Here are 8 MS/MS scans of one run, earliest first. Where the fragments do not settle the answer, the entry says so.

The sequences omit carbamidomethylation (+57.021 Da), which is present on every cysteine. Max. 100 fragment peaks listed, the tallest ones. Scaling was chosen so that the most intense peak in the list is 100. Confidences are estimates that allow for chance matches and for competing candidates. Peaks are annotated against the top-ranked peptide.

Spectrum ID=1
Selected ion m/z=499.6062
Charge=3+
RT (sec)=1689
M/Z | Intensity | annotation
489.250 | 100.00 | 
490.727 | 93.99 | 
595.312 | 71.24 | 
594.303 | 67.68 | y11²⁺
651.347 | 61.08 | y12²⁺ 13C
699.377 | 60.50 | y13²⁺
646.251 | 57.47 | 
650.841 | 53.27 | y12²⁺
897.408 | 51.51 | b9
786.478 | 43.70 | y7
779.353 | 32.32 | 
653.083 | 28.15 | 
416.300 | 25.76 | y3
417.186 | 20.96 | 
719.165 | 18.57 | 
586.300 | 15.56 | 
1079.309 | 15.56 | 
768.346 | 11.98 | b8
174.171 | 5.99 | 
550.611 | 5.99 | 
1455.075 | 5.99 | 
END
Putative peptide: VPINDGN(deam)GEAILKR, probability 0.85 or VPIN(deam)DGNGEAILKR, probability 0.15
Precursor mass error: -1.8 ppm
Intensity explained: 44%
Backbone bonds with an ion: 7 of 13
Organism: Bos taurus
Measured neutral mass: 1495.797 Da

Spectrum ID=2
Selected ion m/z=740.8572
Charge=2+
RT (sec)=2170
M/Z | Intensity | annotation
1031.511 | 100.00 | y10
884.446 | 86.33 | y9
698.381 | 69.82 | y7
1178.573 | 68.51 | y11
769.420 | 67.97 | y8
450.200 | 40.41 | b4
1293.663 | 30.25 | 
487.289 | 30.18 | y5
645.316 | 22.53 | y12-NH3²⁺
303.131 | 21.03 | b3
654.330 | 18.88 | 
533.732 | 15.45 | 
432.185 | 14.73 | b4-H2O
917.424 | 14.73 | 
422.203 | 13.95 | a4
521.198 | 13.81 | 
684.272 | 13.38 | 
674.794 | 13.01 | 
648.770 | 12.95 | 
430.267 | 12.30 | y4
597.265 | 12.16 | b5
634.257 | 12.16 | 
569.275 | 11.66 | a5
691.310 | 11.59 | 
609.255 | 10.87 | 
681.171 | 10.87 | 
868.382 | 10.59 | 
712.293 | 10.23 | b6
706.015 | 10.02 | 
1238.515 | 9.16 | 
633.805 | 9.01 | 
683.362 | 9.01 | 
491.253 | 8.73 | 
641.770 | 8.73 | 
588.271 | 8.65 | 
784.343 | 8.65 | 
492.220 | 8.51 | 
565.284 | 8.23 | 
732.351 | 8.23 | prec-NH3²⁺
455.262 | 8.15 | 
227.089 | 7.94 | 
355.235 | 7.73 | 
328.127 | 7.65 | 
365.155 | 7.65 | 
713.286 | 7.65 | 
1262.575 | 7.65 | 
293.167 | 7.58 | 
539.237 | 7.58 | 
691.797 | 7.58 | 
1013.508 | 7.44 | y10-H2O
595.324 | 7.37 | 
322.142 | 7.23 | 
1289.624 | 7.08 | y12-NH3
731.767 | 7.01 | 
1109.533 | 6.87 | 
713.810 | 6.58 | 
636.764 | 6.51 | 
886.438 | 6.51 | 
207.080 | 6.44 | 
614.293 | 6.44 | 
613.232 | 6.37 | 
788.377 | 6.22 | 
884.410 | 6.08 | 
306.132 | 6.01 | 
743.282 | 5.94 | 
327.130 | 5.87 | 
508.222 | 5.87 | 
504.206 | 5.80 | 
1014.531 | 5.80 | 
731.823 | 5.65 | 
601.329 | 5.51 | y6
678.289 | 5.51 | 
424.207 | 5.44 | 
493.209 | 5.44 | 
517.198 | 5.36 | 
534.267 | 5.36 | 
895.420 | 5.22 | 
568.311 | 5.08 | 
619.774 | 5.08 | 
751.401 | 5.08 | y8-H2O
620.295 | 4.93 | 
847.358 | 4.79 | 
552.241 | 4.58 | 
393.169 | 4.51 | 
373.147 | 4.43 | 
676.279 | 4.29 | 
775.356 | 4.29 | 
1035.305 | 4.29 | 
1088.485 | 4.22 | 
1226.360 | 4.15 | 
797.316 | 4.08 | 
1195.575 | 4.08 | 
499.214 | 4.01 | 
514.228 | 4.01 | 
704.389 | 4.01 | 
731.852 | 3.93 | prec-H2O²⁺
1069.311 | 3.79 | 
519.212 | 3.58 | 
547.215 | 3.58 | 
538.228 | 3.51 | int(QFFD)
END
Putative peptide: SSQFFDAPNGPSVK, probability 0.99
Precursor mass error: +0.3 ppm
Intensity explained: 51%
Backbone bonds with an ion: 8 of 13
Measured neutral mass: 1479.700 Da

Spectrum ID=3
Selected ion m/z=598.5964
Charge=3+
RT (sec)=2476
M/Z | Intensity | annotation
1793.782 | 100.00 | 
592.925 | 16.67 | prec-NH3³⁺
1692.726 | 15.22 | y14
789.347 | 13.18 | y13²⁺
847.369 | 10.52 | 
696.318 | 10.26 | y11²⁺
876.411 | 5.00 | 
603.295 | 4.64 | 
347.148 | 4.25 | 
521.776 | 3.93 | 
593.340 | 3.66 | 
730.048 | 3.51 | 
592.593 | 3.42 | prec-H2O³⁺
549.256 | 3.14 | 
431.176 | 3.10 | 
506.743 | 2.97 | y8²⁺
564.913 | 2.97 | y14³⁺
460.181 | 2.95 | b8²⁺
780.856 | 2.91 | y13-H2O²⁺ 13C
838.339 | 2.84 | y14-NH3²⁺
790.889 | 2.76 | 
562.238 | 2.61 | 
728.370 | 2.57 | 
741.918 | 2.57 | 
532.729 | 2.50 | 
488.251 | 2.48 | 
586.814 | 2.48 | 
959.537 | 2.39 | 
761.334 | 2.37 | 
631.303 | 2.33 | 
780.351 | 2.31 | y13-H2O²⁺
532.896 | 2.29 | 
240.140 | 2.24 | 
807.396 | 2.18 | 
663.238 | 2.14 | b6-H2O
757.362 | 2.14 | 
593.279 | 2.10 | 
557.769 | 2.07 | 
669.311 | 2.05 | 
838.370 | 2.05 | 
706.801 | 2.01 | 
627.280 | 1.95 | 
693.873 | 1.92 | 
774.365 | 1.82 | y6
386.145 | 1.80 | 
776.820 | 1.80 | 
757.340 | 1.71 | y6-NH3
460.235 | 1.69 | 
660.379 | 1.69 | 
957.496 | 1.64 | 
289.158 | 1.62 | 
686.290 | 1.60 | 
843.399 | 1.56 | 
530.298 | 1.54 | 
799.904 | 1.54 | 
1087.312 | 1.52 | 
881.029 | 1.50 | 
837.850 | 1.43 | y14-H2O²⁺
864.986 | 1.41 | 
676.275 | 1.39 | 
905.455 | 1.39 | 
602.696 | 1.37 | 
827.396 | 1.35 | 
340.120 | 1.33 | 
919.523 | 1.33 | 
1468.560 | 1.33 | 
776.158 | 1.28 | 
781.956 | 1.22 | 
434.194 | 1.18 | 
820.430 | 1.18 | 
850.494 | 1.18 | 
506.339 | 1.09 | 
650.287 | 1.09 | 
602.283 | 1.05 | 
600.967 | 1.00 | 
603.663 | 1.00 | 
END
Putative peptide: TN(deam)GEMFTHTFSETYK, probability 0.50
Measured neutral mass: 1792.767 Da

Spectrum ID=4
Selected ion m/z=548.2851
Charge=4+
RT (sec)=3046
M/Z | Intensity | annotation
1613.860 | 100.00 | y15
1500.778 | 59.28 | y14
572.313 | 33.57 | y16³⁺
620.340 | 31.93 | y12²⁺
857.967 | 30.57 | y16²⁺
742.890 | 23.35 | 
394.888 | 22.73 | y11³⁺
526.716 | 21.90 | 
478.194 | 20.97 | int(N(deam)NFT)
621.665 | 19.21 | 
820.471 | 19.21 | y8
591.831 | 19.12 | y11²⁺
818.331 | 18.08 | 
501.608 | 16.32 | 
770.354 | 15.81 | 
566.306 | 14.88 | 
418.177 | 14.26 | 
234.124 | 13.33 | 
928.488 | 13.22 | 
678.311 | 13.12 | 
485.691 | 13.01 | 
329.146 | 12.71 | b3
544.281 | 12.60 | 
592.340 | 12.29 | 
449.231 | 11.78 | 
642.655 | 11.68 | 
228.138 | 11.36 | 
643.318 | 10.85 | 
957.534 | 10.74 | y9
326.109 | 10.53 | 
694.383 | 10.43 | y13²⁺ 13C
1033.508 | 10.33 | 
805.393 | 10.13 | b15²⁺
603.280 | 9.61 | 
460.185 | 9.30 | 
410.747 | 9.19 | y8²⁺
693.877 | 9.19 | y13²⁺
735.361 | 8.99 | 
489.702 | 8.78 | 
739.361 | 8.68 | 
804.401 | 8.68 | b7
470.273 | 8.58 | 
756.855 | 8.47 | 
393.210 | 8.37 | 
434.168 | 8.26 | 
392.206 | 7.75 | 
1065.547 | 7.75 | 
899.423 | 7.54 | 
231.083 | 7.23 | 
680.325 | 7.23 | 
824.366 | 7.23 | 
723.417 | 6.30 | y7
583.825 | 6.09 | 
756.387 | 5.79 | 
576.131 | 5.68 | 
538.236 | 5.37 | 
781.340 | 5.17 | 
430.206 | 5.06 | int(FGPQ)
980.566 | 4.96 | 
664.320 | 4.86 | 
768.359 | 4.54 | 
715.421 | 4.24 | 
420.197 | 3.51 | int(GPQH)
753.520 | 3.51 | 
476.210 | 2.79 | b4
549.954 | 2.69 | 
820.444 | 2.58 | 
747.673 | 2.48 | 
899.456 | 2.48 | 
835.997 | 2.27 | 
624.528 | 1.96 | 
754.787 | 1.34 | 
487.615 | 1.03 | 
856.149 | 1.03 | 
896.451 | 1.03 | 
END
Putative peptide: VN(deam)NFTLNFGPQHPAAHGVLR, probability 0.65 or VNN(deam)FTLNFGPQHPAAHGVLR, probability 0.30
Organism: Chlamydomonas reinhardtii
Measured neutral mass: 2189.111 Da

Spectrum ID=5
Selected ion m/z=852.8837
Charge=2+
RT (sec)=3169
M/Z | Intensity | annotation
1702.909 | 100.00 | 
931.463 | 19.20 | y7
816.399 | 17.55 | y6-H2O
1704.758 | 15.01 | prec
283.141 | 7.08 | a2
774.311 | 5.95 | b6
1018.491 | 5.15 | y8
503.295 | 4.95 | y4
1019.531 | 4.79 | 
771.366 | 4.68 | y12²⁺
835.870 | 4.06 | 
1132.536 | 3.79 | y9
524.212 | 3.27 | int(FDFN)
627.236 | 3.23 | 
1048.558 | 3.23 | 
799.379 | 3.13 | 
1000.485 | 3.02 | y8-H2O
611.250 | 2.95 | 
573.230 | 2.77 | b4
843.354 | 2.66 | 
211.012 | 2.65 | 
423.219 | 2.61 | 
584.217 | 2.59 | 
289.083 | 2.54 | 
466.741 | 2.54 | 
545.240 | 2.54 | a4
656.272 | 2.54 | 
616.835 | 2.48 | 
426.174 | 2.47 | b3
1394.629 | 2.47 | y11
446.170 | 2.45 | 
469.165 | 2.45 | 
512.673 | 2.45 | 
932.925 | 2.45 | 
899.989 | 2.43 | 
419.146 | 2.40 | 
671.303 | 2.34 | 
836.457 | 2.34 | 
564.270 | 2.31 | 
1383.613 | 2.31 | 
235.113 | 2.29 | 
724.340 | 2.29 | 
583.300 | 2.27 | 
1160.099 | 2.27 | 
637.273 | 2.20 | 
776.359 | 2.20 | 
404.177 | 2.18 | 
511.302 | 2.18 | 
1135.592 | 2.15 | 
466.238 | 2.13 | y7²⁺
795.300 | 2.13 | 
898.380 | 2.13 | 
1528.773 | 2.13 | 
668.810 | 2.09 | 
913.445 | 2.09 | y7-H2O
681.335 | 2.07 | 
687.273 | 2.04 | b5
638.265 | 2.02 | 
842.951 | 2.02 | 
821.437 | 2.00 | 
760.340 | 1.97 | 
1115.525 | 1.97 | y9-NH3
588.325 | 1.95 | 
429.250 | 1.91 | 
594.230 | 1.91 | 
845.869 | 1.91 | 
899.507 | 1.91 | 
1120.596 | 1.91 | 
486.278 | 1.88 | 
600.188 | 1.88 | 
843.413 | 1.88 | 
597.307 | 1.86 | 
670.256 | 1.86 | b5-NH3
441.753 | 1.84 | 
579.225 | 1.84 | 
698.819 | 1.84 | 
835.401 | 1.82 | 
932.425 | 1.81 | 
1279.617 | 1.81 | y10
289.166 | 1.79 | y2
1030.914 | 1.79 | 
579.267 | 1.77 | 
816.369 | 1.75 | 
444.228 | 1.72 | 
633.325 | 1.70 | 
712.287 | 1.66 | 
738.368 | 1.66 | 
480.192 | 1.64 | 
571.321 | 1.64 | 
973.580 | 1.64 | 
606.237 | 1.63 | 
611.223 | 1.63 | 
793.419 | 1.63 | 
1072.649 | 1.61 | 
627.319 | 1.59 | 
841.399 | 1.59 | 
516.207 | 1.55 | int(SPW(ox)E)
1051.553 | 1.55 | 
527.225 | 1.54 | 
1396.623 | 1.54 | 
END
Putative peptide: YFDFNSPW(ox)ETLNR, probability 0.45 or YFDFNSP(ox)WETLNR, probability 0.30
Measured neutral mass: 1703.753 Da

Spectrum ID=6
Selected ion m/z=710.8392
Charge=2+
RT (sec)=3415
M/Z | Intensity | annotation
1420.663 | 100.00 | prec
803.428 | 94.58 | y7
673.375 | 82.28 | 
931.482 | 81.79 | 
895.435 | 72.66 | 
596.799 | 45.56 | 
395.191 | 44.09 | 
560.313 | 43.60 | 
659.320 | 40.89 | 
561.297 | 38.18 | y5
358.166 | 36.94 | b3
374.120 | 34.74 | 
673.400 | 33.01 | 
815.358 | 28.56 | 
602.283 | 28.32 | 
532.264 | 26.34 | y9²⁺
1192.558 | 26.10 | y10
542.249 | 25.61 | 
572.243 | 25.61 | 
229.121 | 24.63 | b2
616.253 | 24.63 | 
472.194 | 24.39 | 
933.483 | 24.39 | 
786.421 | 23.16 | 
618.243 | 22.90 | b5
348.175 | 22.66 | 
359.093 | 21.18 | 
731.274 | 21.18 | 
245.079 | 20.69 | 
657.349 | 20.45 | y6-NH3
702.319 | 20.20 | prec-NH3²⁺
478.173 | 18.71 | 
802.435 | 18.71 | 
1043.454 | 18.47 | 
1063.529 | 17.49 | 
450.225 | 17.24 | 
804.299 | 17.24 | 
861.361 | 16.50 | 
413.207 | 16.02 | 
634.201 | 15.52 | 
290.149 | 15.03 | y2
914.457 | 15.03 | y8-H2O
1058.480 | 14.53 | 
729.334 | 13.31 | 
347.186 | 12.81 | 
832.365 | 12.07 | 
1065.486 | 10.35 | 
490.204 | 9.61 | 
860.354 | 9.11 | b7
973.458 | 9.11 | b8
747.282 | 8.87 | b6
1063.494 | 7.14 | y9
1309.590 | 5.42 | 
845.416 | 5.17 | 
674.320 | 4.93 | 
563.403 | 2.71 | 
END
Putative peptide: LDEMEELLTGN(deam)R, probability 0.70 or LDEMEELLTGNR isolated at M+1, probability 0.20
Organism: Chlamydomonas reinhardtii
Measured neutral mass: 1419.664 Da

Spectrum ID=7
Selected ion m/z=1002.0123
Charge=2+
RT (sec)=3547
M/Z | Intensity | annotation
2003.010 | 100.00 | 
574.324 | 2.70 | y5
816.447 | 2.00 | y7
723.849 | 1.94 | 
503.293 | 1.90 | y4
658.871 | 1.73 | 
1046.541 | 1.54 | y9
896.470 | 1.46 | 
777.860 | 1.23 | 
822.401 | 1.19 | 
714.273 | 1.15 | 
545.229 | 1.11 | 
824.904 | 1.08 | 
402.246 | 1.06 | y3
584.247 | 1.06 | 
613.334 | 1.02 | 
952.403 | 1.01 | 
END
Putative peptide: LLEN(deam)GDKWETEIATNLR, probability 0.60 or LLENGDKWETEIATNLR isolated at M+1, probability 0.10
Measured neutral mass: 2002.010 Da

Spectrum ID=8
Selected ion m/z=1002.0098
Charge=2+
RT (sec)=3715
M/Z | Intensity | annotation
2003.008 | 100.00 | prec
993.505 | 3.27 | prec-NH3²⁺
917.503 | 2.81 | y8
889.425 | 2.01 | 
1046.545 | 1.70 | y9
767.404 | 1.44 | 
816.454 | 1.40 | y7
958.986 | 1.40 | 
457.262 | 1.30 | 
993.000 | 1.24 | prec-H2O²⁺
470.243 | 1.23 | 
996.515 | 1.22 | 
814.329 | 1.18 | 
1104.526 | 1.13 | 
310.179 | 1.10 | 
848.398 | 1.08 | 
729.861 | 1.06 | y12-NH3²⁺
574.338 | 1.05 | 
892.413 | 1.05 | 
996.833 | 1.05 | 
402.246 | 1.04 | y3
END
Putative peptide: LLEN(deam)GDKWETEIATNLR, probability 0.85
Precursor mass error: +2.2 ppm
Intensity explained: 87%
Backbone bonds with an ion: 4 of 16
Organism: Chlamydomonas reinhardtii
Measured neutral mass: 2002.005 Da

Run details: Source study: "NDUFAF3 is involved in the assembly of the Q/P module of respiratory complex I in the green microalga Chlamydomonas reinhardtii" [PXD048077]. Sample from Chlamydomonas reinhardtii. The digesting enzyme was trypsin. Instrument used: Q Exactive.